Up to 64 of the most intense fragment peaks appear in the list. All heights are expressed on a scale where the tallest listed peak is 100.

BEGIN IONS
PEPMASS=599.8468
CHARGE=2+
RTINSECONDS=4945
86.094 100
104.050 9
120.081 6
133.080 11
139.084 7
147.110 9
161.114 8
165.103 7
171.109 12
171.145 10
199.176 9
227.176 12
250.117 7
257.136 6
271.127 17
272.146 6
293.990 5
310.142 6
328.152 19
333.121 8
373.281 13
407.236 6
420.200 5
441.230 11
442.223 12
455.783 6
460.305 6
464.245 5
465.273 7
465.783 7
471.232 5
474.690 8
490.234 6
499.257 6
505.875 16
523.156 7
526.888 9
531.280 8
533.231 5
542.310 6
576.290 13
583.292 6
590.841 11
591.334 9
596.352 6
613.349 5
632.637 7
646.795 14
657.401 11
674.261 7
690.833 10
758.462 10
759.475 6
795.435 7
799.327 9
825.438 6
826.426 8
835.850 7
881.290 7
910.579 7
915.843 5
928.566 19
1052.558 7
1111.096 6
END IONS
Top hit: [+27.9949]-EIGLTFHLLK - probable, 85%
PTMs: formylation on the N-terminus
Chemical formula: C57H91N13O15
Monoisotopic mass: 1197.6758 Da
Cleavages seen: 6 of 9
Neutral mass: 1197.679 Da
Order taken from the database: E1-I2, F6-H7
Annotated peaks:
- y1 +K, 147.110
- y3 +LL, 373.281
- y5 +FH, 657.401
- y6 +T, 758.462
- y8 +GL, 928.566
- b2 +[+27.9949]-EI, 271.127
- b3 +G, 328.152
- b4 +L, 441.230
- b9, 1052.558
- y8-18^2+, 455.783
- b3-18, 310.142
- precursor-18^2+, 590.841
- precursor-17^2+, 591.334
- int LL, 227.176
- imm L/I, 86.094
- imm F, 120.081

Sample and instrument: Sampled organism(s): Morus alba. Recorded for this sample: material: suspension culture cells; extract: total protein, phenol extraction, tryptic digest; time: 72 h. Proteins were proteolysed with trypsin. For these measurements the instrument was 6550 iFunnel Q-TOF LC/MS and fragmentation was done by CID.